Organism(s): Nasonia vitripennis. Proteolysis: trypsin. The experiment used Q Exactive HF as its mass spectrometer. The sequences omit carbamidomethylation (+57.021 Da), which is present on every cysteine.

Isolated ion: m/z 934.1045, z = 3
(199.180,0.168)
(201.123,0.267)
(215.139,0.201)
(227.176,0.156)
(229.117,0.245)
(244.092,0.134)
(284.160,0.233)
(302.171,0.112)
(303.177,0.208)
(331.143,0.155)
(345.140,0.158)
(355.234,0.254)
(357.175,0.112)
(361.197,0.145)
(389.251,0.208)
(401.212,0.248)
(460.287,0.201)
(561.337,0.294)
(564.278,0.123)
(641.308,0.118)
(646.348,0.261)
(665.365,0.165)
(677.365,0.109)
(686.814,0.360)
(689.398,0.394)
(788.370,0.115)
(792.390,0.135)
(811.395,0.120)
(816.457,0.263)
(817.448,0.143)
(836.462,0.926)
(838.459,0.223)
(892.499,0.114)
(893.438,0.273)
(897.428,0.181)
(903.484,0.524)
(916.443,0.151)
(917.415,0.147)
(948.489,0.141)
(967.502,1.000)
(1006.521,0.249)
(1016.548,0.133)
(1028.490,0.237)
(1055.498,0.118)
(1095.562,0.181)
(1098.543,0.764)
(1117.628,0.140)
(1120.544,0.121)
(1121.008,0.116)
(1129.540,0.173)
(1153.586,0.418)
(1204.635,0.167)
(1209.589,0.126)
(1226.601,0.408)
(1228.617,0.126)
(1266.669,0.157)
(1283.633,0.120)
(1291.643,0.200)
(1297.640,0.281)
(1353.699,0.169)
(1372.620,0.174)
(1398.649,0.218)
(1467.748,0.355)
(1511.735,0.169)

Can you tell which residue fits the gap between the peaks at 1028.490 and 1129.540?
That is a gap of 101.050, so it matches threonine (T) (residue mass 101.048).

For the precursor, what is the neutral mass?
In daltons, 2799.292, from (m/z − 1.00728) × 3.

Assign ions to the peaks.
a2	201.123
internal-IT	215.139
b2	229.117
internal-QD	244.092
internal-MAQ	331.143
internal-TQD	345.140
b3	357.175
y3	389.251
y4	460.287
y5	561.337
b12^2+	686.814
y6	689.398
y7	836.462
y8	967.502
b9	1028.490
y9	1098.543
b10	1129.540
y10	1226.601
y11	1297.640
b12	1372.620

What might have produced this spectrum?
VEQDAEDKITQDMAQMMFQTATLR
Posterior probability: 99%
Likely also present: STLVNSLFLTDLYPER, charge 2, m/z 934.50; its peaks: b3 302.171, y3 401.212, y4 564.278, y5 677.365, y6 792.390, y7 893.438, y8 1006.521, y9 1153.586, y10 1266.669, y11 1353.699, y12 1467.748